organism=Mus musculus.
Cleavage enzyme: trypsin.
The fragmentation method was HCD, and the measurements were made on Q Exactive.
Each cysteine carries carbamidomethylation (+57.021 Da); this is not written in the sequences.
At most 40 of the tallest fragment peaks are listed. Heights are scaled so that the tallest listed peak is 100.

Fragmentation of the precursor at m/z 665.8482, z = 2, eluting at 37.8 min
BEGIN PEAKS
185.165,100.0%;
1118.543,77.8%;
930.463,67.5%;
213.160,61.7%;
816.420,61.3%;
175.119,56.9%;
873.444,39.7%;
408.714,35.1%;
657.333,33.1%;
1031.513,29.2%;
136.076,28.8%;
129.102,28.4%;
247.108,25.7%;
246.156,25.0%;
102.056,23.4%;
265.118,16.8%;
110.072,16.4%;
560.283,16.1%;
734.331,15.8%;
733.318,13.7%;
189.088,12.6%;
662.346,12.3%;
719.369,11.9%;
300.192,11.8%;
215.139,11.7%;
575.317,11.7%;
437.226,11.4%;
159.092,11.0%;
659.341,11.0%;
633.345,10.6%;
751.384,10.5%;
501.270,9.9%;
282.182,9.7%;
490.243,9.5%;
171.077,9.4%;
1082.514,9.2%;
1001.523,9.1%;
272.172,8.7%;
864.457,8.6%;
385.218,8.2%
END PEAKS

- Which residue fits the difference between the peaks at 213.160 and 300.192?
  For a gap of 87.032, the match is serine (S), with residue mass 87.032.

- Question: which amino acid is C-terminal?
  Arginine (R).

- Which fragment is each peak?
  E immonium at 102.056, internal ST-H2O at 171.077, y1 at 175.119, a2 at 185.165, internal ST at 189.088, b2 at 213.160, y2 at 246.156, b3-H2O at 282.182, b3 at 300.192, y8++ at 408.714, y9++ at 437.226, y5 at 575.317, parent-NH3++ at 657.333, y6 at 662.346, y7 at 719.369, y8 at 816.420, y9 at 873.444, y10 at 930.463, y11 at 1031.513, y12 at 1118.543

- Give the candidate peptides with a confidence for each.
  VLSTGGPGSSLEAR (prob. 0.99)

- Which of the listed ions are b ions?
  b2 and b3.